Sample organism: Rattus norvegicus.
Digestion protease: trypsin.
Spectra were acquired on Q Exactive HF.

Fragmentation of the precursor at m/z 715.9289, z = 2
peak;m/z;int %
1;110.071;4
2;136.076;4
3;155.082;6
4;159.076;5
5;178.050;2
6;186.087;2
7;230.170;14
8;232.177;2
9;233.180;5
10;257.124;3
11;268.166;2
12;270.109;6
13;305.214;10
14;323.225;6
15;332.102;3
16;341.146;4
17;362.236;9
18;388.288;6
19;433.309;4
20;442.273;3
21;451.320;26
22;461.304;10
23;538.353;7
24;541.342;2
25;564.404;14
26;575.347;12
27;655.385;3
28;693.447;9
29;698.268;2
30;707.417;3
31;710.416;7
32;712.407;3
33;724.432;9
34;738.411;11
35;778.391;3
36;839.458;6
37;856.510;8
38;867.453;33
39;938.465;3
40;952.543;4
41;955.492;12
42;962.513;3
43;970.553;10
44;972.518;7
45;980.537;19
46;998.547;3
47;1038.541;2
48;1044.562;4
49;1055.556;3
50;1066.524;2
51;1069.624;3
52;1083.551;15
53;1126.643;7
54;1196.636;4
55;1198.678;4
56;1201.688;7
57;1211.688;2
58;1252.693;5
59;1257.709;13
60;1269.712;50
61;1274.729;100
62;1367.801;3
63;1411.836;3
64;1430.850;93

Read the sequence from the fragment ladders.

The precursor ion (m/z 715.9289, charge 2+) has a neutral mass of 1429.843 Da.

y series read C-terminus first; origin at water plus a proton (19.018):
y1 451.320: +432.302 = K(+304.21)
y2 564.404: +113.084 = L/I
y3 693.447: +129.043 = E
y4 856.510: +163.063 = Y
y5 970.553: +114.043 = N
y6 1069.624: +99.071 = V
Spacing between the final y ion and MH+: 361.23 = G with the terminal +304.21

b ladder from the N-terminus, baseline proton = 1.007:
b1 362.236: +361.229 = G with the terminal +304.21
b2 461.304: +99.068 = V
b3 575.347: +114.043 = N
b4 738.411: +163.064 = Y
b5 867.453: +129.042 = E
b6 980.537: +113.084 = L/I
Delta (MH+ - H2O - last b): 432.30 = K(+304.21)

Calculated mass 1429.843 Da; matched peptide (tmtpro)-GVNYEIK(tmtpro). The mass differences alone cannot distinguish L from I.

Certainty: 0.99
Marked peaks:
  136.08 Imm-Y
  305.21 intact tag
  362.24 b1
  433.31 a2
  451.32 y1
  461.30 b2
  564.40 y2
  575.35 b3
  693.45 y3
  707.42 parent-NH3²⁺
  710.42 a4
  738.41 b4
  839.46 a5
  856.51 y4
  867.45 b5
  952.54 y5-H2O
  970.55 y5
  980.54 b6
  1069.62 y6
  1430.85 parent